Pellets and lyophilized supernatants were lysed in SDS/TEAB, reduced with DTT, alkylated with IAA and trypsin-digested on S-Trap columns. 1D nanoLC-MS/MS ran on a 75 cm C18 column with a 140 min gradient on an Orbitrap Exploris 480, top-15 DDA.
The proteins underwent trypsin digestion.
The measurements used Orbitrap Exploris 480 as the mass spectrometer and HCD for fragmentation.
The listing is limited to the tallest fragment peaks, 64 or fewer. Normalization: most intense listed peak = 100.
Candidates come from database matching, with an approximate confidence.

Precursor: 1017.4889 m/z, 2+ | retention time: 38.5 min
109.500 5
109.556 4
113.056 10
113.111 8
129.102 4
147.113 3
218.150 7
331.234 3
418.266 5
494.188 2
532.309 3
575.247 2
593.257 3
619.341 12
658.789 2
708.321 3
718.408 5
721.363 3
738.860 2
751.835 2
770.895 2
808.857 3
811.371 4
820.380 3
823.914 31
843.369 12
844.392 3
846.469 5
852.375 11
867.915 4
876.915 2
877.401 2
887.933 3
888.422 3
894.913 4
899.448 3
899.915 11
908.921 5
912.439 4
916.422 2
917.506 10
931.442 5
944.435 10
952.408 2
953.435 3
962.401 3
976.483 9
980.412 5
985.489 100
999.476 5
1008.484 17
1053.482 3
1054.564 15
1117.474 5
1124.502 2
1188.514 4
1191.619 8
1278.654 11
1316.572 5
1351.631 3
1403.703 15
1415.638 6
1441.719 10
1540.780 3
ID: ATSSM(+15.99)VYSHHAQVSNSIAK - very high
Modified residues: oxidation on M5 | Precursor mass error: -0.2 ppm | Share of listed intensity explained: 70% | Bonds covered: 16 of 18 | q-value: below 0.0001 | Measured neutral mass: 2032.963 Da | Residues whose order the peaks leave open: A1-T2, S4-M5
Identified fragments:
109.500 5 ?
109.556 4 ?
113.056 10 ?
113.111 8 ?
129.102 4 y1-18
147.113 3 y1
218.150 7 y2
331.234 3 y3
418.266 5 y4
494.188 2 b5
532.309 3 y5
575.247 2 b6-18
593.257 3 b6
619.341 12 y6
658.789 2 b12^2
708.321 3 b13^2
718.408 5 y7
721.363 3 y13^2
738.860 2 ?
751.835 2 b14^2
770.895 2 y14^2
808.857 3 b15^2
811.371 4 ?
820.380 3 ?
823.914 31 ?
843.369 12 ?
844.392 3 ?
846.469 5 y8
852.375 11 b16^2
867.915 4 ?
876.915 2 ?
877.401 2 ?
887.933 3 y16^2
888.422 3 ?
894.913 4 ?
899.448 3 y17-64^2
899.915 11 b17-18^2
908.921 5 b17^2
912.439 4 ?
916.422 2 ?
917.506 10 y9
931.442 5 y17^2
944.435 10 b18^2
952.408 2 ?
953.435 3 ?
962.401 3 b9-18
976.483 9 ?
980.412 5 b9
985.489 100 precursor-64^2
999.476 5 ?
1008.484 17 precursor-18^2
1053.482 3 ?
1054.564 15 y10
1117.474 5 b10
1124.502 2 ?
1188.514 4 b11
1191.619 8 y11
1278.654 11 y12
1316.572 5 b12
1351.631 3 b13-64
1403.703 15 ?
1415.638 6 b13
1441.719 10 y13
1540.780 3 y14